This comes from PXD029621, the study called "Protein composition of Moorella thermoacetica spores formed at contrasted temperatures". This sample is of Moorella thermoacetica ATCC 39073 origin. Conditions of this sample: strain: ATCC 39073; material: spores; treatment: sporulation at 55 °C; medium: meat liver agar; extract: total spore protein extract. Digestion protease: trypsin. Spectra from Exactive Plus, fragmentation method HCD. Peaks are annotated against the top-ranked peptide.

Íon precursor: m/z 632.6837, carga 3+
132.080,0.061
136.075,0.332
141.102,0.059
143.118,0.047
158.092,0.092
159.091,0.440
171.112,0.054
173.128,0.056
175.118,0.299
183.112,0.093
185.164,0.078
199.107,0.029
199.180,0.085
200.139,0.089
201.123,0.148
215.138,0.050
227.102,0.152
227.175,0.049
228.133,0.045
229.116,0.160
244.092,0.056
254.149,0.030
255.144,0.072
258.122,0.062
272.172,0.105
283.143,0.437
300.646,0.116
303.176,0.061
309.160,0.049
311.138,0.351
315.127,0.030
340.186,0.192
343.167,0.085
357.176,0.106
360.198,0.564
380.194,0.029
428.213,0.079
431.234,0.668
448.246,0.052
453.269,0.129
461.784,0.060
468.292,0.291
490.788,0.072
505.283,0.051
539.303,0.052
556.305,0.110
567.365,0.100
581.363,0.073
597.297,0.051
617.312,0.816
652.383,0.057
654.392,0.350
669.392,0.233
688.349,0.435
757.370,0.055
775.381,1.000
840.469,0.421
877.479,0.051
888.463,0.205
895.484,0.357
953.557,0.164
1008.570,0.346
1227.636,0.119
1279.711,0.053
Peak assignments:
158.092	y_1-NH3
159.091	imm W
175.118	y_1
199.107	int(PE-CO)
199.180	int(LL-CO)
200.139	int(AK)
201.123	a_2
227.102	int(PE)
227.175	int(LL)
229.116	b_2
244.092	int(DQ)
258.122	int(AW)
300.646	y_6-NH3++
303.176	y_3
309.160	y_6++
315.127	int(DQA)
340.186	int(LPE)
343.167	y_4-NH3
357.176	b_3
360.198	y_4
428.213	b_4
431.234	y_5
448.246	b_8++
453.269	int(LPEL)
556.305	b_5
617.312	y_6
669.392	b_6
688.349	y_7
757.370	y_8-H2O
775.381	y_8
877.479	b_8-H2O
888.463	y_9
895.484	b_8
1008.570	b_9
1227.636	y_12
1279.711	b_12
Proposed peptide: IDQAKLPELLSAWAGGAR, probability 99%
Calculated mass: 1895.0265 Da | Precursor mass error: +1.5 ppm | Explained intensity: 68% | Protein: 4Fe-4S ferredoxin, iron-sulfur binding protein (Moth_0815, Q2RKA7) | Protein's organism: Moorella thermoacetica | Observed mass: 1895.029 Da